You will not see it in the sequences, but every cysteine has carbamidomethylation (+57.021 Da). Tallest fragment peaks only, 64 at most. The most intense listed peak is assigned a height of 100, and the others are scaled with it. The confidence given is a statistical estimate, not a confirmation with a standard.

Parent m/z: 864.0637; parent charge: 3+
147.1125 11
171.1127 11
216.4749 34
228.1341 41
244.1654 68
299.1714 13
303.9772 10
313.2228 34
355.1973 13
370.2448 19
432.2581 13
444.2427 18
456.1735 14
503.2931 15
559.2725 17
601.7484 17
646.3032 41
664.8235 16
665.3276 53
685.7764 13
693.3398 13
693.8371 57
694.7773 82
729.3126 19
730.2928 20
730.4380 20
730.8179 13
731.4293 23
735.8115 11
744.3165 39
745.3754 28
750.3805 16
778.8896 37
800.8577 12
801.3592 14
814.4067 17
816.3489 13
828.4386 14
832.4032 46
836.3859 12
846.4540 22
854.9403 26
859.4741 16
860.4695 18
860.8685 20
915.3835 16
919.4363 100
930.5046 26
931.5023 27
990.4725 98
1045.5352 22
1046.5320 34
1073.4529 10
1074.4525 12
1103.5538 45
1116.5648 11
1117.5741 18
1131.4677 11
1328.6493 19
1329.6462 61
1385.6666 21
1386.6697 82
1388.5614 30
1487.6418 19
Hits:
* GAESEDARQEEADVLASSVSDAEPK [99%]
Modified residues: none; Elemental formula: C104H168N30O47; Theoretical neutral mass: 2589.1678 Da; Precursor error: +0.6 ppm; Matched intensity: 43%; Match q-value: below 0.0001
Marked peaks: y1 (147.1125), y2 (244.1654), y4 (444.2427), y5 (559.2725), y6 (646.3032), y7 (745.3754), y8 (832.4032), y9 (919.4363), y10 (990.4725), y11 (1103.5538), b8 (816.3489), b10 (1073.4529), b11++ (601.7484), b13 (1388.5614), b13++ (694.7773), b14++ (744.3165), b15++ (800.8577), y3-H2O (355.1973), b5-H2O (456.1735), b13-H2O++ (685.7764), b15++ iso1 (801.3592), b10 iso1 (1074.4525)
Likely interfering peptide: VAGLGPDADAEGGLAGTVR [z=2] - b2 (171.1127), b3 (228.1341), y4 (432.2581), y5 (503.2931), y10 (930.5046), y12 (1116.5648), y14 (1328.6493), y15 (1385.6666)

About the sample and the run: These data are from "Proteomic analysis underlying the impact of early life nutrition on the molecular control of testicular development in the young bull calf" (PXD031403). Origin (species): Bos taurus. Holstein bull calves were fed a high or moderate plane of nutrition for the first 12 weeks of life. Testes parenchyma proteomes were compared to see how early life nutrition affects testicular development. Experimental condition: material: testes parenchyma. For digestion, trypsin was used. These are HCD spectra acquired on Q Exactive.